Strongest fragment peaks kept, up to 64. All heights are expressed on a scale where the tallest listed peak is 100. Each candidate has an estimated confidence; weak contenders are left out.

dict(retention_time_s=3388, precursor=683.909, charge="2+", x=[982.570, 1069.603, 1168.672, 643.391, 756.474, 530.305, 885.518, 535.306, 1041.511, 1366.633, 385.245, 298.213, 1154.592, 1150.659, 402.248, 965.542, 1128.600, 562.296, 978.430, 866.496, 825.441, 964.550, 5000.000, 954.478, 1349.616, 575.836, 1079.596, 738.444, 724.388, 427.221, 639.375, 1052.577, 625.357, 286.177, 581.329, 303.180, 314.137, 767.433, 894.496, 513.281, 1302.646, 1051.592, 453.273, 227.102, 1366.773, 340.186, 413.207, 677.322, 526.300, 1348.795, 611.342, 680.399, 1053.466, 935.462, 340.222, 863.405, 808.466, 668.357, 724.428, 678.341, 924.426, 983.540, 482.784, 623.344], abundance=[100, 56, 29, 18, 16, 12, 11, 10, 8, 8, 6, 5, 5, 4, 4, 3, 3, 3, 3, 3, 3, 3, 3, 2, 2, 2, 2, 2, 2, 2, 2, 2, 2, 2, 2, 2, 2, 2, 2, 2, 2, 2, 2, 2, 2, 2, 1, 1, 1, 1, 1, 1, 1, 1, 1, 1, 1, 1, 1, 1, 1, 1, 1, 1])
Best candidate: VVVSPELLQVQR (prob. 0.65); alternatively VVVSPEILQVQR (prob. 0.35)
The sequence fits with Ile and with Leu.
Identified fragments, taking the likeliest candidate: 227.102 (int. PE) | 286.177 (int. VVS) | 298.213 (b3) | 303.180 (y2) | 314.137 (int. SPE) | 340.186 (int. PEL) | 385.245 (b4) | 402.248 (y3) | 413.207 (int. VSPE) | 427.221 (int. SPEL) | 453.273 (int. PELL) | 482.784 (y8-H2O(2+)) | 513.281 (y4-NH3) | 526.300 (y9-H2O(2+)) | 530.305 (y4) | 535.306 (y9(2+)) | 575.836 (y10-H2O(2+)) | 581.329 (int. PELLQ) | 611.342 (b6) | 643.391 (y5) | 680.399 (int. PELLQV) | 724.428 (b7) | 756.474 (y6) | 885.518 (y7) | 965.542 (y8-NH3) | 982.570 (y8) | 1051.592 (y9-H2O) | 1052.577 (y9-NH3) | 1069.603 (y9) | 1150.659 (y10-H2O) | 1168.672 (y10)

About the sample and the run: Sample organism: Adineta vaga. The protein sample was treated with trypsin for digestion. Instrument = timsTOF Pro.